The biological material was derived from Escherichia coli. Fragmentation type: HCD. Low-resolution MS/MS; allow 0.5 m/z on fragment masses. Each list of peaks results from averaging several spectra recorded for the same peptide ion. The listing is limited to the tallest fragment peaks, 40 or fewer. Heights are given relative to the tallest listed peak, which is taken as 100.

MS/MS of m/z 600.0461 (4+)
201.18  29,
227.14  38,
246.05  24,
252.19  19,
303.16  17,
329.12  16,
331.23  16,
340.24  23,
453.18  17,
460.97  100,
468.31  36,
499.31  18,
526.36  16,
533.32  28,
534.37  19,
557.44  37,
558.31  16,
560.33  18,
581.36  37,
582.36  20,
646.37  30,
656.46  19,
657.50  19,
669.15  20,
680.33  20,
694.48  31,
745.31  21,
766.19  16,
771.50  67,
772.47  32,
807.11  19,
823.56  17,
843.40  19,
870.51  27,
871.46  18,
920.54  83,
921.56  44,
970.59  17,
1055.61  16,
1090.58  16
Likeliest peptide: VSGGSYEYFEGMGLPEL(+6)ISEVK (90%)
PTMs: a heavy SILAC label on L17
Elemental formula: C102[13C]6H163N23O36S
Monoisotopic mass: 2396.1553 Da
Bond coverage: 7 of 21
Residues whose order the peaks leave open: V1-E7, F9-E10, G11-M12, G13-L14, L17-K22
Interpreted peaks:
201.18  29 "?",
227.14  38 "?",
246.05  24 "?",
252.19  19 "?",
303.16  17 "?",
329.12  16 "?",
331.23  16 "?",
340.24  23 "?",
453.18  17 "?",
460.97  100 "y8^2",
468.31  36 "?",
499.31  18 "?",
526.36  16 "?",
533.32  28 "b6-H2O",
534.37  19 "?",
557.44  37 "?",
558.31  16 "?",
560.33  18 "b10^2",
581.36  37 "?",
582.36  20 "?",
646.37  30 "?",
656.46  19 "?",
657.50  19 "?",
669.15  20 "?",
680.33  20 "b7",
694.48  31 "y6",
745.31  21 "?",
766.19  16 "?",
771.50  67 "?",
772.47  32 "?",
807.11  19 "?",
823.56  17 "y7",
843.40  19 "b8",
870.51  27 "?",
871.46  18 "?",
920.54  83 "y8",
921.56  44 "y8 13C",
970.59  17 "?",
1055.61  16 "?",
1090.58  16 "y10"